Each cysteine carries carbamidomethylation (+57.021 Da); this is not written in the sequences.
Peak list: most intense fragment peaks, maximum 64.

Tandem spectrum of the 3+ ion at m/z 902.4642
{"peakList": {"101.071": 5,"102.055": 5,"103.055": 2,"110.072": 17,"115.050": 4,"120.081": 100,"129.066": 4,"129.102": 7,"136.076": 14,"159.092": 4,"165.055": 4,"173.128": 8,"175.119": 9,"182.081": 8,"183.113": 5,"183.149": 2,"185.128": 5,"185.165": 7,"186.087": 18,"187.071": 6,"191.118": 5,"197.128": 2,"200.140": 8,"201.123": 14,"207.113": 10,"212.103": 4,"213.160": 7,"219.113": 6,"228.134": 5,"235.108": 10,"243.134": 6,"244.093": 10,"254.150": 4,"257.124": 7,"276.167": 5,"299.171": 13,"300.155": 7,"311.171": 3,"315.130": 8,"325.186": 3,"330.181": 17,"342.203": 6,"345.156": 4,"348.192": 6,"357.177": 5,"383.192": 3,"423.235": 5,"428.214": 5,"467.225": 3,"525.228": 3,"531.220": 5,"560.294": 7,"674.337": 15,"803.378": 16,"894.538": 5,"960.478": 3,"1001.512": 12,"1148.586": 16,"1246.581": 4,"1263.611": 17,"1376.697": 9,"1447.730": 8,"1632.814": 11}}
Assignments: 120.081 (Imm-F), 186.087 (int AN), 330.181 (b3-H2O), 1263.611 (y10), 110.072 (Imm-H), 803.378 (y6), 1148.586 (y9), 674.337 (y5), 201.123 (b2), 299.171 (int LAN), 1001.512 (y8), 1632.814 (y14), 235.108 (int SF), 207.113 (int SF-CO), 244.093 (int EN), 175.119 (y1), 1376.697 (y11), 1447.730 (y12), 315.130 (int AGGE), 200.140 (int NI-CO), 173.128 (a2), 257.124 (int GQA), 560.294 (y4), 300.155 (int GEL), 219.113 (int FA), 348.192 (b3), 187.071 (int GE), 243.134 (int EL), 423.235 (y3), 357.177 (int GGEL), 102.055 (Imm-E), 101.071 (Imm-Q), 276.167 (y2), 185.128 (int LA), 183.113 (b2-H2O), 228.134 (int NI), 191.118 (int FA-CO), 428.214 (int ELAN), 115.050 (int GG), 1246.581 (y10-NH3), 129.066 (int AG), 960.478 (b10)
Rank 1: LSFAGGELANIGQALDFVVENHFTR
Posterior probability: 99%
Modifications: none | Chemical formula: C122H185N33O37 | Calculated mass: 2704.3609 Da | Bond coverage: 15 of 24 | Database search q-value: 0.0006 | Order taken from the database: L1-S2, A4-N10, G12-Q13

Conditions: The analysed material came from Rattus norvegicus. Experimental condition: method: nanoLC-MS/MS, data-dependent acquisition, label-free. The proteins had been digested by trypsin.